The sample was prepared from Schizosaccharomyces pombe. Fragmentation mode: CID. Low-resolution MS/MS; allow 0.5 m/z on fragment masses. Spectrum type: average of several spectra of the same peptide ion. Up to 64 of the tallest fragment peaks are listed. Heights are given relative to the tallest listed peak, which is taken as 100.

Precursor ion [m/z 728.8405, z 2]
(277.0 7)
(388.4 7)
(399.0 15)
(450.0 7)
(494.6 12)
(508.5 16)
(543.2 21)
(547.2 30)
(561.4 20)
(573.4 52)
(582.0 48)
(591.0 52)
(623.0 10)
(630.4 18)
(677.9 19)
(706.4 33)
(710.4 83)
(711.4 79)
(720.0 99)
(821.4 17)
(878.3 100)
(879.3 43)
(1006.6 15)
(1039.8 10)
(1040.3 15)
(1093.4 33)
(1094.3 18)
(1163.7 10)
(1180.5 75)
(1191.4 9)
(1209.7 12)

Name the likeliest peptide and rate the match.
  YLSSQGNC[Carbamidomethyl]EGLTK, 99%

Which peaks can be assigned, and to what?
y5+ 547.2, y7+ +NC[Carbamidomethyl] 821.4, y8+ +G 878.3, y9+ +Q 1006.6, y10+ +S 1093.4, y11+ +S 1180.5, y11++ 591.0, b2+ +YL 277.0, b11+ 1209.7, b5-H2O+ 561.4, b11-H2O+ 1191.4, prec-H2O++ 720.0, y8+ isotope 879.3, y10+ isotope 1094.3

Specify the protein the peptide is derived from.
DNA-directed RNA polymerase III subunit rpc9 (rpc17, Q9C0Z9), residues 55 to 67.